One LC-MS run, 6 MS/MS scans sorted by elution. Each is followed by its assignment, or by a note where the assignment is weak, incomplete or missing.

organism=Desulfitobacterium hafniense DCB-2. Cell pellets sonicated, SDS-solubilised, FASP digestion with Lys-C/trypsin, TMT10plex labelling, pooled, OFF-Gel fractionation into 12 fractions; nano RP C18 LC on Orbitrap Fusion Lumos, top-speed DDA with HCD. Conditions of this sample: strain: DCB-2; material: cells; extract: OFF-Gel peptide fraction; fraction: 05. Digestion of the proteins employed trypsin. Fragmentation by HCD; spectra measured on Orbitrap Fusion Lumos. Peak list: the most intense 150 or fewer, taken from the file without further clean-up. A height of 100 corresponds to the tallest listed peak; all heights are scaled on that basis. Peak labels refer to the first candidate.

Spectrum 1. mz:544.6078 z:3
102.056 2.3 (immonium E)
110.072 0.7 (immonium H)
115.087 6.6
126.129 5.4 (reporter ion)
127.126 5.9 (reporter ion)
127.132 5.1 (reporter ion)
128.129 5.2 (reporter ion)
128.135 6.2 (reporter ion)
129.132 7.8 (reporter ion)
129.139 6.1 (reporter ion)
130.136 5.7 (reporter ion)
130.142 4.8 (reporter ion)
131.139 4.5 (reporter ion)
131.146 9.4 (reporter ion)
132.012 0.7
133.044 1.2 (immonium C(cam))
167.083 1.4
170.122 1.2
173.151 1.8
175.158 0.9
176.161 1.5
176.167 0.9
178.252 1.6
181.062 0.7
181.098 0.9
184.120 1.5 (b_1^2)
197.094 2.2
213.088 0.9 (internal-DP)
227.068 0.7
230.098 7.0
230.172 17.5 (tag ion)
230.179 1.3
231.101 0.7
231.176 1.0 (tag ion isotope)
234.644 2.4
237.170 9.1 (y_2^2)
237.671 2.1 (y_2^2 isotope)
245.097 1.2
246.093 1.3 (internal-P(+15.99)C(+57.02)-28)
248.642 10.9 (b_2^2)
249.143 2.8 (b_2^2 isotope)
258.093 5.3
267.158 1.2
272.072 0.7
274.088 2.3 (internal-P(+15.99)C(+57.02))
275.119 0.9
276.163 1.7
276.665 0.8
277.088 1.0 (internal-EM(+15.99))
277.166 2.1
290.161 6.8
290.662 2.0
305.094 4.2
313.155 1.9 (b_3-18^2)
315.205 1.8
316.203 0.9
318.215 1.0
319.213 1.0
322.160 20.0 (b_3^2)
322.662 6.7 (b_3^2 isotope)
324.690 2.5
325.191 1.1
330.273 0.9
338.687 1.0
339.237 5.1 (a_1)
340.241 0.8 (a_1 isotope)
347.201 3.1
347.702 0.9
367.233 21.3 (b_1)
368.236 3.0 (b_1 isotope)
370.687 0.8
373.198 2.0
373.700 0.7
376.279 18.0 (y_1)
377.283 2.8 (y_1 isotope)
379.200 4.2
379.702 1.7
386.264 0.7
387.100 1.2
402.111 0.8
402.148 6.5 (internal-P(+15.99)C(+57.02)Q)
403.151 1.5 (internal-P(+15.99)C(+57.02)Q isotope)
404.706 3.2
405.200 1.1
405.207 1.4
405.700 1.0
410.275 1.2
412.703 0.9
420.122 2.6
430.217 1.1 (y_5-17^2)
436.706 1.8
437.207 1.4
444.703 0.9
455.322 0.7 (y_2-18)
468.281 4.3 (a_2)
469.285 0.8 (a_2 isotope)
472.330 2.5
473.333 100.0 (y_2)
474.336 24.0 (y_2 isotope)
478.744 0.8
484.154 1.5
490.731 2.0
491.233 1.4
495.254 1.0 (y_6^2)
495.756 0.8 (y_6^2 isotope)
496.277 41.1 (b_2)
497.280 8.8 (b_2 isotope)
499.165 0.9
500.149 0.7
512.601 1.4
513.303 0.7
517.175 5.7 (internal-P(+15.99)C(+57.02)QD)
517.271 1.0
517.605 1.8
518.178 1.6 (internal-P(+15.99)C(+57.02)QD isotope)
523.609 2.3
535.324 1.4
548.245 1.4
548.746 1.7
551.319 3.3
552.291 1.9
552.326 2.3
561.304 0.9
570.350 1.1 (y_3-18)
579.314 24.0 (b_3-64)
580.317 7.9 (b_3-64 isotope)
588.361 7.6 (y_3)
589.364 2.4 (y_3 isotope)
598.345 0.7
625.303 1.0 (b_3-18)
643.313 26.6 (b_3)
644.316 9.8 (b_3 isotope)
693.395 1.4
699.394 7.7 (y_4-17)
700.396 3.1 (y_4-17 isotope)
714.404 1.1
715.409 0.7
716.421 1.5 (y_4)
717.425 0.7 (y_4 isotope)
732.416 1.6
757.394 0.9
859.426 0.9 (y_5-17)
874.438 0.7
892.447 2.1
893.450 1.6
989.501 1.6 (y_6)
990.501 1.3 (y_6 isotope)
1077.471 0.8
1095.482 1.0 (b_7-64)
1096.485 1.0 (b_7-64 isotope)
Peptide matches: {"(+229.16)-HEM(+15.99)P(+15.99)C(+57.02)QDPK(+229.16)": "likely"}
Precursor neutral mass: 1630.802 Da

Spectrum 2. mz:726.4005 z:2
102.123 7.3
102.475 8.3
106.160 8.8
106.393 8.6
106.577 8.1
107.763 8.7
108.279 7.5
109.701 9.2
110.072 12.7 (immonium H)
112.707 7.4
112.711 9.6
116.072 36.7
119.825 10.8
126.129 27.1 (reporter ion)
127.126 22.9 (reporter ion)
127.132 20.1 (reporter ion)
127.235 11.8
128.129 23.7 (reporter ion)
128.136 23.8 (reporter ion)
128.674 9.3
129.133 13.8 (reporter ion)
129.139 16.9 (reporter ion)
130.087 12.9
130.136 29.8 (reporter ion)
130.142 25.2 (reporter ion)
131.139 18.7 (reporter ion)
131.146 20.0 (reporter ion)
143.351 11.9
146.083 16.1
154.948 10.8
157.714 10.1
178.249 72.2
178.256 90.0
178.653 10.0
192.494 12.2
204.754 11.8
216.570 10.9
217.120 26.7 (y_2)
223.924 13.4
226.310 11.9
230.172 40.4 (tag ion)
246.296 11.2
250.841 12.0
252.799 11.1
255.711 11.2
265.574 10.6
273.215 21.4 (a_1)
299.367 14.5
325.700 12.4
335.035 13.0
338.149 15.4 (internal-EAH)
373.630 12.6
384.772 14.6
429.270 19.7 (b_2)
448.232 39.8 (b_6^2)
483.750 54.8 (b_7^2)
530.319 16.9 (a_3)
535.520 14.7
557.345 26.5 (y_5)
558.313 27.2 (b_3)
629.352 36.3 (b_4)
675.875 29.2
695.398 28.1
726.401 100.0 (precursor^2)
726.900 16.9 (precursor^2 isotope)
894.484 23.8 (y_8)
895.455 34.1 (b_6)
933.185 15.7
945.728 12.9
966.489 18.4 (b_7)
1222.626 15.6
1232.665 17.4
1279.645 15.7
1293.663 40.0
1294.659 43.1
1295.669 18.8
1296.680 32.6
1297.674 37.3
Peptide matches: {"(+229.16)-AQEAHEAIRPT": "confident"}
Calculated monoisotopic mass: 1450.7731 Da; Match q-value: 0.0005; Protein: DNA topoisomerase 1 (topA, B8FRH3); Precursor neutral mass: 1450.786 Da

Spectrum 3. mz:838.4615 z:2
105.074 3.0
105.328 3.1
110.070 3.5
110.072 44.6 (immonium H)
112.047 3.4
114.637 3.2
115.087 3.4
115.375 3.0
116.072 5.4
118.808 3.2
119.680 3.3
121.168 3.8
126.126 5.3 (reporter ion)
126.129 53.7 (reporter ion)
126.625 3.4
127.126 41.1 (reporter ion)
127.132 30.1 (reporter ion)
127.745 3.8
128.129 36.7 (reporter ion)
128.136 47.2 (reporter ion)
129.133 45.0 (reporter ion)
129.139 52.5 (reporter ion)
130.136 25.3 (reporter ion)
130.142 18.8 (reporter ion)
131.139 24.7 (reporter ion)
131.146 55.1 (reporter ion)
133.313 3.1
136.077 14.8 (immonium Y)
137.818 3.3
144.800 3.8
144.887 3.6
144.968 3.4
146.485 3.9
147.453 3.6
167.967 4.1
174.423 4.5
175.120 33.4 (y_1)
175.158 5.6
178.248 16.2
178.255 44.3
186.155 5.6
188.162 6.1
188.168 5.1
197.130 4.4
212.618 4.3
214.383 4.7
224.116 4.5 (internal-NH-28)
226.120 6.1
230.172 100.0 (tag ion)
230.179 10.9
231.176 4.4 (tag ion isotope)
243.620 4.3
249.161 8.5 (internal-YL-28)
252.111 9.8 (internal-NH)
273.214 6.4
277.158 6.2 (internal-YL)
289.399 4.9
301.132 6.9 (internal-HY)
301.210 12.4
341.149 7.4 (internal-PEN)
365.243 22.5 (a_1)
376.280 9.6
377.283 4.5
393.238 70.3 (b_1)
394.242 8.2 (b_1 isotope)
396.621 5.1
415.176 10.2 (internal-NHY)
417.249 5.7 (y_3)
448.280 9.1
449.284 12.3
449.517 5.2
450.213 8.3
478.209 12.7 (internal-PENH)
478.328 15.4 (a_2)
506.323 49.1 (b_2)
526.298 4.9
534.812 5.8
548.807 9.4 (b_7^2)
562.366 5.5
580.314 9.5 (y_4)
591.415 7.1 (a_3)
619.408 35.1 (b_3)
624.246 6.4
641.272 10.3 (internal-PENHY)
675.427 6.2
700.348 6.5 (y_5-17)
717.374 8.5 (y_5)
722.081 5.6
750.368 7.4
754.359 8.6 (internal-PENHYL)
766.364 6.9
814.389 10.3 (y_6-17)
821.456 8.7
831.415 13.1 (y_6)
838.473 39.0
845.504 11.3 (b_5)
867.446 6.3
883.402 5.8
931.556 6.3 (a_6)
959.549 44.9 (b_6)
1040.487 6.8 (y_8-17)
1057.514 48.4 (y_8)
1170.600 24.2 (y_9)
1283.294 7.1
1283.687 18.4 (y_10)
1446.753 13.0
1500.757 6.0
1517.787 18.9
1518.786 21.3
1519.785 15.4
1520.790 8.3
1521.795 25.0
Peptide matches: {"(+229.16)-YILPENHYLER": "confident"}
Calculated monoisotopic mass: 1674.8932 Da; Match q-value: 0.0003; Protein: Formate dehydrogenase (Dhaf_1509, B8FP36); Precursor neutral mass: 1674.908 Da

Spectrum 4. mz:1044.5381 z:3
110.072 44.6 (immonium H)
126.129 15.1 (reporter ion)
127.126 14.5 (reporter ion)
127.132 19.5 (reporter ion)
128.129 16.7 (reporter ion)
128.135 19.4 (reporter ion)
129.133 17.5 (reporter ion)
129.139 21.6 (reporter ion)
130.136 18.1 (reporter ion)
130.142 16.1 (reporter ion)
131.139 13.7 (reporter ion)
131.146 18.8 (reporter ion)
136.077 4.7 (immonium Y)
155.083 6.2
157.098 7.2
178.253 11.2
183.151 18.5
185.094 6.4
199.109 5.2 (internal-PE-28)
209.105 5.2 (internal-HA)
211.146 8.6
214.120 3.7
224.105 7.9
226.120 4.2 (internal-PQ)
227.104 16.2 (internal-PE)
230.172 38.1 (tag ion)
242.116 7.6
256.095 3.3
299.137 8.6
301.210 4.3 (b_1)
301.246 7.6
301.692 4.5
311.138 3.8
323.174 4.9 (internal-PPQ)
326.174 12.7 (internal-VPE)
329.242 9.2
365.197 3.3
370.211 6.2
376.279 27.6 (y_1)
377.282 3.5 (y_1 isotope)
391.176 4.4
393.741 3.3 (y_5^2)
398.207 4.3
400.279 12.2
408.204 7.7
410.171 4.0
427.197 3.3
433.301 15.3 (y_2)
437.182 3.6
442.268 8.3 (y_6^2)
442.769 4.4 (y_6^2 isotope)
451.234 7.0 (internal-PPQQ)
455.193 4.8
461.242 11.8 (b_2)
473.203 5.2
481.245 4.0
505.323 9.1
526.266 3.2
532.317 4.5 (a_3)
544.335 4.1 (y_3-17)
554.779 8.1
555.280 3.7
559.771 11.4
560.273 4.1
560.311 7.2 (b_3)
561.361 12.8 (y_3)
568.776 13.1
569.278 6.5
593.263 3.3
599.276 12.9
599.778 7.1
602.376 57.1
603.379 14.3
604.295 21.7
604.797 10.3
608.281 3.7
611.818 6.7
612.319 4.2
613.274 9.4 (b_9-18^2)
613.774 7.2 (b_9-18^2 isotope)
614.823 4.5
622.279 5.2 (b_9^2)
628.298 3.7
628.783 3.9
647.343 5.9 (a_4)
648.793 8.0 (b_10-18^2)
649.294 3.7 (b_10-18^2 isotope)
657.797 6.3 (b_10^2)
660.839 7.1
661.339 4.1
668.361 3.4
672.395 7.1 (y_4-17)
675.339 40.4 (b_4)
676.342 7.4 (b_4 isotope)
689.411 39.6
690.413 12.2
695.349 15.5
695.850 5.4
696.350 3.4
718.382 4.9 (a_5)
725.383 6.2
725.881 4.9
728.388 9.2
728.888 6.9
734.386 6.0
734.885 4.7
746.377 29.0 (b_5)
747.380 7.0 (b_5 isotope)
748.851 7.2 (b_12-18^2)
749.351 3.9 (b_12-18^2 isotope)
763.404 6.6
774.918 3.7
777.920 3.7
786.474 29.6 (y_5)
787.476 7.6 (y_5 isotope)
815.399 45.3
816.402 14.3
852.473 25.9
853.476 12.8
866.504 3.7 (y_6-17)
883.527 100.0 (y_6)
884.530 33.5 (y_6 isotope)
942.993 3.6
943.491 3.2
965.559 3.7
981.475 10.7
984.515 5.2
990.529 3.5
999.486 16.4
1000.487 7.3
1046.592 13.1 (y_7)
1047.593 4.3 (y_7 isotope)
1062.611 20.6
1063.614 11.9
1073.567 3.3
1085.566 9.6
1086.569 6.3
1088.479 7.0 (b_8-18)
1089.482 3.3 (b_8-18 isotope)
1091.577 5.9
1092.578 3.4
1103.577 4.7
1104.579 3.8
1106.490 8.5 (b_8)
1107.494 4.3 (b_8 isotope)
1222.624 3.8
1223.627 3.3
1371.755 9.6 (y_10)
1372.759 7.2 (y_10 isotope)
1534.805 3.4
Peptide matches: {"(+229.16)-AC(+57.02)VDAC(+57.02)P(+15.99)SHAISFVPEVYPPQQGK(+229.16)": "likely"}
Precursor neutral mass: 3130.592 Da

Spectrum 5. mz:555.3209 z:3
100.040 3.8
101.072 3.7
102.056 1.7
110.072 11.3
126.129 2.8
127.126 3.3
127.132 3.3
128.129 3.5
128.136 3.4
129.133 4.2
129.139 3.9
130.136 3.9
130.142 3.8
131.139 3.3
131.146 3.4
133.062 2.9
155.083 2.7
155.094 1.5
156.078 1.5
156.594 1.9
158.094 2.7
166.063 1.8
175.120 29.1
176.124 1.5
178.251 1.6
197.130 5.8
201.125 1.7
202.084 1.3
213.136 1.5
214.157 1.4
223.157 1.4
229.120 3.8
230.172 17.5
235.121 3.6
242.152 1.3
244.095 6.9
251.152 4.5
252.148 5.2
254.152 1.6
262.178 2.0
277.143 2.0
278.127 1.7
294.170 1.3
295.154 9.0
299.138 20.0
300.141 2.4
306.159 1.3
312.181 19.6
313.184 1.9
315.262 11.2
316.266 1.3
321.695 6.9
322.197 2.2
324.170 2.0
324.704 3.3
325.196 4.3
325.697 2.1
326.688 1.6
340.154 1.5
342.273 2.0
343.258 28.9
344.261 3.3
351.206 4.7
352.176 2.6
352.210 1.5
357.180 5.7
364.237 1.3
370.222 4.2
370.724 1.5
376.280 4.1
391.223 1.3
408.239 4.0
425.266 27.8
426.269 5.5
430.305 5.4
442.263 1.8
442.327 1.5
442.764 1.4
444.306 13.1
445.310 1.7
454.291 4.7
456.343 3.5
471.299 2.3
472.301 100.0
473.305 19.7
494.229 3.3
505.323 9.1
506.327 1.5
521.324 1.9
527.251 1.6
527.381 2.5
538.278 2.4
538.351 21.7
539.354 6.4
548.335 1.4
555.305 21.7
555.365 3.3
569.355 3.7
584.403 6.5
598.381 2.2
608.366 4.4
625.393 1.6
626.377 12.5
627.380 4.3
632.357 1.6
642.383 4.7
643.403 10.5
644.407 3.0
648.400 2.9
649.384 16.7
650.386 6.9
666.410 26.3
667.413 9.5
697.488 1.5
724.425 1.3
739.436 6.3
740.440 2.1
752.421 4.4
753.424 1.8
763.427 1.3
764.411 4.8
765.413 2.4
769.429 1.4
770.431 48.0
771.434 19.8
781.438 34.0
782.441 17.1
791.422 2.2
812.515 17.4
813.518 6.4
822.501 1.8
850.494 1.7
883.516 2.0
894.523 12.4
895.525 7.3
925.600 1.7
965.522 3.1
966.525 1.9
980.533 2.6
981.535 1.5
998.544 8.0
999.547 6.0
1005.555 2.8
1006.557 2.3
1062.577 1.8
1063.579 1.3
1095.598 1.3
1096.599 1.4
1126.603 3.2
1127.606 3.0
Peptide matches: unassigned
Precursor neutral mass: 1662.941 Da

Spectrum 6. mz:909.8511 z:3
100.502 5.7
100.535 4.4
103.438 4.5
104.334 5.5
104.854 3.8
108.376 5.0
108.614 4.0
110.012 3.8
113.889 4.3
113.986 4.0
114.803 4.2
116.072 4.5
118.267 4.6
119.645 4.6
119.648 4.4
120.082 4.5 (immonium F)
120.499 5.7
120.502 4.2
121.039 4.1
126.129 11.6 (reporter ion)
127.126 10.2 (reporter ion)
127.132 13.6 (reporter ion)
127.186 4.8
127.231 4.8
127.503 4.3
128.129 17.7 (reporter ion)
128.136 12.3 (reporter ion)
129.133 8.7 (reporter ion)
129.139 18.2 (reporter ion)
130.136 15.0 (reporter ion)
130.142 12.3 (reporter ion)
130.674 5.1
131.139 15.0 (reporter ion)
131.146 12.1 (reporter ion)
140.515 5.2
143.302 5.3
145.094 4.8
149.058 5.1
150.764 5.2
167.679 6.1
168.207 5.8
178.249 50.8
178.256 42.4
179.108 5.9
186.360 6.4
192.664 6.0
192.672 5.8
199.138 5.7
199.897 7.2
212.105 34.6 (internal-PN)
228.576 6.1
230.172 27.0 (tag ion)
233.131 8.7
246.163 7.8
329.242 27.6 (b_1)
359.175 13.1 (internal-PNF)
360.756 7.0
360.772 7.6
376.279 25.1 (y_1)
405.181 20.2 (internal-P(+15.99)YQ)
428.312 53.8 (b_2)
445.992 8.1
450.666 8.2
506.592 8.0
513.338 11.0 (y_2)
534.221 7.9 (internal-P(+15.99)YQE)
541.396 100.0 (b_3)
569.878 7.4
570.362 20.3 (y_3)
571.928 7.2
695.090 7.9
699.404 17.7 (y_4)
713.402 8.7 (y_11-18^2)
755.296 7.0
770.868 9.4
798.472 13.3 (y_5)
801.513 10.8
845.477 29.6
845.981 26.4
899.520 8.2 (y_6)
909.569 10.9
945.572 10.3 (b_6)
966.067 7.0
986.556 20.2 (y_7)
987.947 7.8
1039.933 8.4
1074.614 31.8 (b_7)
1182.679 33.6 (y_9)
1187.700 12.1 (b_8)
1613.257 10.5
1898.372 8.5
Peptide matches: {"(+229.16)-VVIP(+15.99)YQEIPNFPVSTVEGHK(+229.16)": "possible"}
Precursor neutral mass: 2726.531 Da